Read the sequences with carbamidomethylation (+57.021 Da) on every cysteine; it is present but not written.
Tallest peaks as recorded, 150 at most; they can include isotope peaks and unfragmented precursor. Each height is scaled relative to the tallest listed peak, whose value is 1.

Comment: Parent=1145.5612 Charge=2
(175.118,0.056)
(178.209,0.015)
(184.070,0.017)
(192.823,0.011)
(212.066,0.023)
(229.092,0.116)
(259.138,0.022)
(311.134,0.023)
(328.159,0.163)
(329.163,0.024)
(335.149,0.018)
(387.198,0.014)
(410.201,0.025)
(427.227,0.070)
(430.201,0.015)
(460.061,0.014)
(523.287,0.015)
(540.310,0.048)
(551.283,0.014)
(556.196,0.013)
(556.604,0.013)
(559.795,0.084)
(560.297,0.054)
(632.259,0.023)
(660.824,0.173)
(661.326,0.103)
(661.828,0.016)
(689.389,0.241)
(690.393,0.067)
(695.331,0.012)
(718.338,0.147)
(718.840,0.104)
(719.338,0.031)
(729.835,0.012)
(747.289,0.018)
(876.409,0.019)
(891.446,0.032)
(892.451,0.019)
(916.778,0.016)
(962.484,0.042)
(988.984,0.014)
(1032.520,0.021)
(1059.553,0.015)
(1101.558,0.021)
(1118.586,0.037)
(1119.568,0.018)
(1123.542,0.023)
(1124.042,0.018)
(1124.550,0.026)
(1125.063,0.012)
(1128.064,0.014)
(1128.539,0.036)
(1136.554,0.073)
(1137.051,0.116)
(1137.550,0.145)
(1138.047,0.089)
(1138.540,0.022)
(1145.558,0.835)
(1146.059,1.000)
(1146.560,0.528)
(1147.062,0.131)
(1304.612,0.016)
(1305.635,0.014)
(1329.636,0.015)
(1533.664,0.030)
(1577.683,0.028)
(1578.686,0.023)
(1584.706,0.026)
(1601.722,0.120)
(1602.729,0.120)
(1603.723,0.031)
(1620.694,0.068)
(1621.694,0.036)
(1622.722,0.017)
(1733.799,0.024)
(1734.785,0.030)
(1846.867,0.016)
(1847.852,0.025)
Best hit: NNVVLISDDSDRASDATLQTR
Estimated confidence: 99%
Mods: none
Formula: C92H156N30O38
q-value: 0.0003
Source protein: Gingipain domain-containing protein (Fjoh_1556, A5FJM8)
What each peak is: 175.118 y1, 689.389 y6, 891.446 y8, 962.484 y9, 1118.586 y10, 559.795 y10^2+, 660.824 y12^2+, 718.338 y13^2+, 229.092 b2, 328.159 b3, 427.227 b4, 540.310 b5, 1601.722 b15, 259.138 y2-17, 387.198 y3-17, 1101.558 y10-17, 551.283 y10-17^2+, 1533.664 y14-17, 1620.694 y15-17, 1846.867 y17-17, 212.066 b2-17, 311.134 b3-17, 410.201 b4-17, 523.287 b5-17, 1584.706 b15-17, 1136.554 p-18^2+, 1137.051 p-17^2+, 1145.558 p^2+, 430.201 int(SDRA), 329.163 b3 isotope, 560.297 y10^2+ isotope, 661.326 y12^2+ isotope, 661.828 y12^2+ 2nd isotope, 690.393 y6 isotope, 718.840 y13^2+ isotope, 719.338 y13^2+ 2nd isotope, 892.451 y8 isotope, 1137.550 p-17^2+ isotope, 1138.047 p-17^2+ 2nd isotope, 1138.540 p-17^2+ 3rd isotope, 1146.059 p^2+ isotope, 1146.560 p^2+ 2nd isotope, 1147.062 p^2+ 3rd isotope, 1602.729 b15 isotope, 1603.723 b15 2nd isotope, 1621.694 y15-17 isotope

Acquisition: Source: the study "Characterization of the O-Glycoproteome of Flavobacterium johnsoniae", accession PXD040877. Species: Flavobacterium johnsoniae UW101. Conditions of this sample: strain: UW101; material: soluble fraction; extract: SDS-PAGE gel bands, trypsin digest. The digesting enzyme was trypsin. Spectra were acquired on Orbitrap Fusion Lumos.